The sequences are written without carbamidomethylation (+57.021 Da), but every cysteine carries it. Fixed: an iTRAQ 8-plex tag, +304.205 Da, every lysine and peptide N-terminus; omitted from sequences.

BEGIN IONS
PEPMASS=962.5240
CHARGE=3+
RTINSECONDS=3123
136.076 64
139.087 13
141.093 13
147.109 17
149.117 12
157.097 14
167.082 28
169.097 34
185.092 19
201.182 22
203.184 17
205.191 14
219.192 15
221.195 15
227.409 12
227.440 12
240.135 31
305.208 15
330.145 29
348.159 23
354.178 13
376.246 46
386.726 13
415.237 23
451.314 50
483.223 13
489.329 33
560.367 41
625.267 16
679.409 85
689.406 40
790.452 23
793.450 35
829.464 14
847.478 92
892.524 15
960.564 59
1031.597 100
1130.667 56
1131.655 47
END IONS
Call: ALAETGIAVPSYYNPAAVNPMK (prob. 99%)
PTMs: only the fixed ones | Elemental formula: C117[13C]14H209N31[15N]2O37S | Precursor mass error: -4.0 ppm | Matched intensity: 74% | Bond coverage: 14 of 21 | Neutral mass: 2884.550 Da | Stretches of unproven order: P10-N14, P15-A17, P20-M21
Peak identities: 136.076 Imm-Y, 157.097 internal PS-28, 167.082 internal PS-18, 169.097 internal PA, 185.092 internal PS, 354.178 internal NPAA, 376.246 b1, 451.314 y1, 489.329 b2, 560.367 b3, 679.409 y3, 689.406 b4, 790.452 b5, 793.450 y4, 829.464 b6-18, 847.478 b6, 892.524 y5, 960.564 b7, 1031.597 b8, 1130.667 b9, 1131.655 y8

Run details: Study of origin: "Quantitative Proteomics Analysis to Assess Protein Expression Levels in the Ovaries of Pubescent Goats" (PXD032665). Sample source (organism): Capra hircus. Conditions of this sample: strain: Anhui white goat; material: ovary; itraq mix: prepubertal and pubertal ovaries. Digestion protease: trypsin. The data come from Q Exactive HF.